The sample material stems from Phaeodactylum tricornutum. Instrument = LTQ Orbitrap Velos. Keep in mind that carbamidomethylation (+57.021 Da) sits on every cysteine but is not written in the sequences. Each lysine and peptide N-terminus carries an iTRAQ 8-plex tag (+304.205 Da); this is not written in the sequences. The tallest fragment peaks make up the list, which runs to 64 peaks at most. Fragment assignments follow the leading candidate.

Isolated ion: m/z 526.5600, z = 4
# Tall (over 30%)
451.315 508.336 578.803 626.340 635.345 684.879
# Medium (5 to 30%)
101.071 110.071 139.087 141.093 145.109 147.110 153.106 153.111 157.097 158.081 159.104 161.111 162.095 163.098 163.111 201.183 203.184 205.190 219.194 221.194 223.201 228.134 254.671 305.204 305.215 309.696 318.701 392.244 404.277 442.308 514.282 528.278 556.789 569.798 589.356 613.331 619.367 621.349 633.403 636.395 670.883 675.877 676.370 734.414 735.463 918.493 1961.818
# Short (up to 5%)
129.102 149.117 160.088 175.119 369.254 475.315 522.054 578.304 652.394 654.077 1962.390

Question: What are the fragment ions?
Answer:
y1	451.32
y2	508.34
y2^2	254.67
y3	636.40
y3^2	318.70
y4	735.46
b1	404.28
b2	475.32
b4	589.36
b8	918.49
b9^2	528.28
b10^2	578.80
b11^2	635.35
b12^2	684.88
b13^2	734.41
y3-17	619.37
b10-18^2	569.80
b11-18^2	626.34
b12-18^2	675.88
parent-18^4	522.05
internal VQ	228.13
immonium Q	101.07
immonium H	110.07
cleaved tag	305.22
b12-18^2+i	676.37

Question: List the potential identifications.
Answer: VAGGSNAGHTIVVQGK
Match confidence: 0.99

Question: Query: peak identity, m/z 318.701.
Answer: It is y3^2 at m/z 318.701: the last 3 residues (QGK), charge 2+.

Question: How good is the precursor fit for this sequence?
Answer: Computed m/z 526.5587, giving +2.4 ppm error.

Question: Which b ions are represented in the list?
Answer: b1, b2, b4, b8, b9, b10, b11, b12 and b13.